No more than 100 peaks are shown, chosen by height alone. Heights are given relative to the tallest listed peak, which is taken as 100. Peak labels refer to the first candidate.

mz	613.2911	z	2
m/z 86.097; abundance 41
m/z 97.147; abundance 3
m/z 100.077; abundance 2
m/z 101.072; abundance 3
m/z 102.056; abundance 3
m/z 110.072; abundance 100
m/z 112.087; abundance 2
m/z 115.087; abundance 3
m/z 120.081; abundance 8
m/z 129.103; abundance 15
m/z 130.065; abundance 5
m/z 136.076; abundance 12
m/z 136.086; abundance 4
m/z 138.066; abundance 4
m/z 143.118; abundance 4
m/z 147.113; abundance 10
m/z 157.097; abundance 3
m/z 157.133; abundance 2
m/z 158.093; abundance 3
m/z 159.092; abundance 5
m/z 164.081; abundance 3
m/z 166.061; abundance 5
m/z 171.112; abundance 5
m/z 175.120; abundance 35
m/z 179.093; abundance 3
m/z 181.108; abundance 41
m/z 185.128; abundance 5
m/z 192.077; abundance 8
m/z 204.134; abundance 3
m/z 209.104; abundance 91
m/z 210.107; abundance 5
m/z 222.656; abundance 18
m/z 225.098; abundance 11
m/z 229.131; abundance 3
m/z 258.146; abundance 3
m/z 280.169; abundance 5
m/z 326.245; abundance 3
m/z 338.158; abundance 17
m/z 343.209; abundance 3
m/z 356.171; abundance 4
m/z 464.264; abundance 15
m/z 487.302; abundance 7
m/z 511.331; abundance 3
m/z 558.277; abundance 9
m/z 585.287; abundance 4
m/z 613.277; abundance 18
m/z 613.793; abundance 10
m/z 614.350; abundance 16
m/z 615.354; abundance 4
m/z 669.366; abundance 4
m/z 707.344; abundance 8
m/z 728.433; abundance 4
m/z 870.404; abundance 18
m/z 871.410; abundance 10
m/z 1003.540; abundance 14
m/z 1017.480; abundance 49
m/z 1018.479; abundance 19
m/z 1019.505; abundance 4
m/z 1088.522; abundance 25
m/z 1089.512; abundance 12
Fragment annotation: 175.12 is y1, 464.26 is y4, 707.34 is y6, 870.40 is y7, 1017.48 is y8, 1088.52 is y9, 209.10 is b2, 356.17 is b3, 158.09 is y1-NH3, 229.13 is y2-NH3, 338.16 is b3-H2O, 181.11 is a2, 101.07 is Q immonium, 110.07 is H immonium, 112.09 is R-NH3 immonium, 120.08 is F immonium, 136.08 is Y immonium, 210.11 is b2 13C, 871.41 is y7 13C, 1018.48 is y8 13C
ID: HAFYQDFAAR
Probability correct: 0.99
Runners-up: nothing close
Error: +0.0 ppm
Intensity explained: 62%
Bond coverage: 6 of 9
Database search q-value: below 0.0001
Species: Paracoccus denitrificans
Precursor neutral mass: 1224.568 Da
Order not shown by the fragments: Q5-D6, F7-A9

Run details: Species of origin: Paracoccus denitrificans PD1222. The sample: strain: PD1222; material: cells; time: mid-exponential phase; extract: SDS lysate, tryptic peptides (SP3). The proteins had been digested by trypsin. The experiment used Q Exactive as its mass spectrometer.